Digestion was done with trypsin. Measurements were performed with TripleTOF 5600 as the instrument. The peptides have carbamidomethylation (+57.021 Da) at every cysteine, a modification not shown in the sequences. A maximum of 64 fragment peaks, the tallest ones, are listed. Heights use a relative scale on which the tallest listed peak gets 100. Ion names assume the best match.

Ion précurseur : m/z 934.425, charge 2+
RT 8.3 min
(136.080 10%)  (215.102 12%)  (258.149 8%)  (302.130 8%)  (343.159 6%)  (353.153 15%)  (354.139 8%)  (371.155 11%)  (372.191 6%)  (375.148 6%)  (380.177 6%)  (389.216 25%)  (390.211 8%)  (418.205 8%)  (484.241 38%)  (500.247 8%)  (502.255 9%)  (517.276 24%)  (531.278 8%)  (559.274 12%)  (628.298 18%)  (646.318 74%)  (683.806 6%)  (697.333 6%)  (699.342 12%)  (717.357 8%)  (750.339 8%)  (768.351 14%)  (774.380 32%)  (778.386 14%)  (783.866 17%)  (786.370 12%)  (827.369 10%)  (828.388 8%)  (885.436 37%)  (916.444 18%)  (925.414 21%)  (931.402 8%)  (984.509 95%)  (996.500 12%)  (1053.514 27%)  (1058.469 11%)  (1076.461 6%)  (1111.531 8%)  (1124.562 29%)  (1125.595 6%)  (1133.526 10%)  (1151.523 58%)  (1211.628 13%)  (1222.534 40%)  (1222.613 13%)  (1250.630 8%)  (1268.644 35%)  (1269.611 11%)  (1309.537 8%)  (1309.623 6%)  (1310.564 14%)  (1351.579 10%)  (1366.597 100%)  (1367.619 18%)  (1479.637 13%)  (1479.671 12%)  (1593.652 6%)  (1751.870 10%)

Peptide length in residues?
Peptide length = 17 residues.

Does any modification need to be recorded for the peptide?
Yes, this peptide has phosphorylation on S9.

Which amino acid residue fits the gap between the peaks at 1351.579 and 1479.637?
The residue matching the gap of 128.058 is glutamine (Q), residue mass 128.059.

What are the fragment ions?
389.216 is y3 +NQK | 517.276 is y4 +Q | 646.318 is y5 +E | 774.380 is y6 +Q | 984.509 is y8 +PL | 1151.523 is y9 +S(ph) | 1366.597 is y12 +GSA | 683.806 is y12++ | 1479.671 is y13 +L | 783.866 is y14++ +S | 827.369 is y15++ +S | 215.102 is b2 +DV | 302.130 is b3 +S | 502.255 is b5 +SL | 559.274 is b6 +G | 1222.534 is b12 | 1351.579 is b13 +E | 1479.637 is b14 +Q | 1593.652 is b15 +N | 258.149 is y2-NH3 | 372.191 is y3-NH3 | 500.247 is y4-NH3 | 1053.514 is y9-H3PO4 | 1268.644 is y12-H3PO4 | 778.386 is y15-H3PO4++ | 371.155 is b4-H2O | 484.241 is b5-H2O | 628.298 is b7-H2O | 699.342 is b8-H2O | 786.370 is b9-H3PO4 | 996.500 is b11-H3PO4 | 1076.461 is b11-H2O | 1124.562 is b12-H3PO4 | 531.278 is a6 | 885.436 is precursor-H3PO4++ | 925.414 is precursor-H2O++

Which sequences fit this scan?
{"DVSSLGSAS(ph)PLQEQNQK": "95%"}

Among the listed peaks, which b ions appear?
b2, b3, b5, b6, b12, b13, b14 and b15.

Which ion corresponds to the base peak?
At m/z 1366.597 the ion is y12, which denotes the last 12 residues (GSASPLQEQNQK), charge 1+.

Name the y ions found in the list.
y3, y4, y5, y6, y8, y9, y12, y13, y14 and y15.